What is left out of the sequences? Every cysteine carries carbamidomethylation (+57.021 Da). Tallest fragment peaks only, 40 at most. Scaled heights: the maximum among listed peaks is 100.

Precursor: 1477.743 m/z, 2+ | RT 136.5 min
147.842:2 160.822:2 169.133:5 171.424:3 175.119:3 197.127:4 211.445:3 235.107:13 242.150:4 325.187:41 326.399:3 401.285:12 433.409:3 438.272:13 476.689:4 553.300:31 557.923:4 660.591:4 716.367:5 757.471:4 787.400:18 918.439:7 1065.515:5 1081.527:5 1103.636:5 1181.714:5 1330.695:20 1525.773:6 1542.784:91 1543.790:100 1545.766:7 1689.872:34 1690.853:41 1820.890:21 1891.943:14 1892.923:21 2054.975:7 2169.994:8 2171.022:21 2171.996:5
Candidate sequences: {"SFIPVQLDYAMFPDNNTSSANQIILR": "likely", "SFIPVQLDYAMFPDNNTSSANQIIIR": "unlikely"}
Neutral mass: 2953.471 Da
Annotated peaks (best match):
175.119,y1
235.107,b2
325.187,internal PVQ
401.285,y3
438.272,internal IPVQ
553.300,internal PVQLD
1330.695,y12
1525.773,y14-NH3
1542.784,y14
1543.790,y14 isotope
1689.872,y15
1820.890,y16
1891.943,y17
2054.975,y18
2169.994,y19

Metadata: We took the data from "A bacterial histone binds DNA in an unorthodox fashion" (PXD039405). Sample conditions: organism: Bdellovibrio bacteriovorus; material: cells; extract: whole cell extract; method: Q Exactive, HCD, 120 min gradient. Enzymatic digestion was performed using trypsin. The fragmentation method was HCD.